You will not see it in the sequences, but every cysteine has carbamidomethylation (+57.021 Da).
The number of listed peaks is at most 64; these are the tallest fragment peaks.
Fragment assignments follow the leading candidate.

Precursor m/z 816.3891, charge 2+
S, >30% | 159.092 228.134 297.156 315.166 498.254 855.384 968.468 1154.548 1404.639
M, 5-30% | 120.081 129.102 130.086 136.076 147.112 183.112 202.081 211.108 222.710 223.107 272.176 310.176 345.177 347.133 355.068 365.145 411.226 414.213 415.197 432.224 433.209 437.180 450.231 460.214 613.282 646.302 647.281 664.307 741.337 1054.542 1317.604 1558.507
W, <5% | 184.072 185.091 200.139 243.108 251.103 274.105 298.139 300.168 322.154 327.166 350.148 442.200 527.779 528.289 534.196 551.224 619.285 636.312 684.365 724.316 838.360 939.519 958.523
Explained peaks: y(1)+ +K 147.112 | y(2)+ +Y 310.176 | y(3)+ +T 411.226 | y(4)+ +S 498.254 | y(5)+ +D 613.282 | y(6)+ +Q 741.337 | y(7)+ +N 855.384 | y(8)+ +I 968.468 | y(9)+ +W 1154.548 | y(10)+ +Y 1317.604 | y(11)+ +S 1404.639 | b(2)+ +LN 228.134 | b(3)+ +S 315.166 | b(5)+ +YW 664.307 | y(1)-H2O+ 129.102 | y(1)-NH3+ 130.086 | y(6)-NH3+ 724.316 | y(7)-NH3+ 838.360 | b(2)-NH3+ 211.108 | b(3)-H2O+ 297.156 | b(3)-NH3+ 298.139 | b(4)-H2O+ 460.214 | b(5)-H2O+ 646.302 | b(5)-NH3+ 647.281 | a(2)+ 200.139 | a(5)+ 636.312 | int. NS-H2O 184.072 | int. NS 202.081 | int. SY-CO 223.107 | int. NQ 243.108 | int. SY 251.103 | int. WI-CO 272.176 | int. WI 300.168 | int. YW-CO 322.154 | int. NSY-H2O 347.133 | int. YW 350.148 | int. NSY 365.145 | int. WIN 414.213 | int. SYW 437.180 | int. NSYW 551.224 | imm Y 136.076 | imm W 159.092
Interpretation: LNSYWINQDSTYK, probability 99%
Formula: C74H106N18O24
Calculated mass: 1630.7627 Da
Share of listed intensity explained: 84%
Backbone bonds with an ion: 11 of 12
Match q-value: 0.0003
Termini: one end was not made by the enzyme

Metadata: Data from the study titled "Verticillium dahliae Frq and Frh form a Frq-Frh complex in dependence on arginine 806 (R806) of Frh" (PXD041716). The sample material stems from Verticillium dahliae JR2. Mycelia grown 2 days in simulated xylem medium in light; GFP-trap pull-down; chloroform-methanol extraction; trypsin digestion with RapiGest; StageTip cleanup; LC-MS/MS on Q Exactive HF (HCD); MaxQuant/Perseus label-free analysis. Recorded for this sample: strain: JR2; material: mycelium; medium: simulated xylem medium; time: 2 days; extract: GFP pull-down eluate. Enzymatic digestion was performed using trypsin. Note that the instrument was Q Exactive HF. Where isotope peaks gave a fragment's charge, it was converted to its singly charged m/z.